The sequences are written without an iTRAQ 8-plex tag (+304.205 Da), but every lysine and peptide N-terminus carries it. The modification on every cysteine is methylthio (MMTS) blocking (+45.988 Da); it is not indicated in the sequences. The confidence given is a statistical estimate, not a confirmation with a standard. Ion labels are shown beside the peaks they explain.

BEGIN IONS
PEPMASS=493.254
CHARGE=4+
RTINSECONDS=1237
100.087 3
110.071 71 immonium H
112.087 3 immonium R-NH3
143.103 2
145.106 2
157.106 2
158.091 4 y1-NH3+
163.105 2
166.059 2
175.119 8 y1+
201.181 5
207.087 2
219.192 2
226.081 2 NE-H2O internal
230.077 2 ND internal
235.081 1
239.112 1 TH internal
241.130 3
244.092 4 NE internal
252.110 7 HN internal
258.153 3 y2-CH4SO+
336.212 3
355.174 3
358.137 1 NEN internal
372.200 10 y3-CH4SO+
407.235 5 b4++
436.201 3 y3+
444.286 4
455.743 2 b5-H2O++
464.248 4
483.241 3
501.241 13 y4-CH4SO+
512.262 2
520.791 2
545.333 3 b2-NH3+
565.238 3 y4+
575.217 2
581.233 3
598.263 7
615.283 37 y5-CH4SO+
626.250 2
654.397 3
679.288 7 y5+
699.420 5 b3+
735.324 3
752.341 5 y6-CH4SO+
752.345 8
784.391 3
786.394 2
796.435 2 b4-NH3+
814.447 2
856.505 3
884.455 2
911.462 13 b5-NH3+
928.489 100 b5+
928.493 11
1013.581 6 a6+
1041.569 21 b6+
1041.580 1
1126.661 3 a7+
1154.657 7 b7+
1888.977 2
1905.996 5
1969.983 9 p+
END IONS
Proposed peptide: RTHNDIIHNENM[Oxidation]R (99%)
PTMs: oxidation on M12; Molecular formula: C73[13C]7H132N29[15N]O26S; Monoisotopic mass: 1968.9855 Da; Matched intensity: 77%; Bond coverage: 9 of 12; From protein: Ezrin (EZR, P15311); Protein positions: 547-559; Neutral mass: 1968.987 Da

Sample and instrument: Organism of origin: Homo sapiens. The sample: strain: Calu-3; material: cells. Digested with trypsin. Instrument: TripleTOF 5600.